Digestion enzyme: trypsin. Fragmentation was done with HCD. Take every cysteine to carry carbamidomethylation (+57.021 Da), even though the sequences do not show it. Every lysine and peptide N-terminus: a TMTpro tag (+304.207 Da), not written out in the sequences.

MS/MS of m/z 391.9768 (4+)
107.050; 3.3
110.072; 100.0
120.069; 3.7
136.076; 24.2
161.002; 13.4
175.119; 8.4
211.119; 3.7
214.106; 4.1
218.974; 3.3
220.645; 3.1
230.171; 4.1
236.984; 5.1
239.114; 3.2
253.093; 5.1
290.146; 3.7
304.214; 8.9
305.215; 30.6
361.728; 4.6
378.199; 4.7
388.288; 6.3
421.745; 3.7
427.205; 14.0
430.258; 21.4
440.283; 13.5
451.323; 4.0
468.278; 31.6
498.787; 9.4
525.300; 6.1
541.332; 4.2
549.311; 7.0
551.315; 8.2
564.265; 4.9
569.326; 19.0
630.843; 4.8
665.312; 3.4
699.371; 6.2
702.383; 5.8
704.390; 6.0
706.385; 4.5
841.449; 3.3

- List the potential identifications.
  {"YTHHDRK": "confident"}

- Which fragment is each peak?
  110.07 Imm-H; 468.28 b1; 305.22 tag ion; 136.08 Imm-Y; 430.26 y4^2; 569.33 b2; 440.28 a1; 498.79 y5^2; 304.21 y2^2; 551.32 b2-H2O; 549.31 y6^2; 253.09 int(HD); 361.73 y3^2; 706.39 b3; 541.33 a2; 451.32 y1; 421.75 y4-NH3^2; 211.12 int(TH-CO); 239.11 int(TH)

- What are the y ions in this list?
  y1, y2, y3, y4, y5 and y6.

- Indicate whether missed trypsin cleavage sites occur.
  1, namely after R6.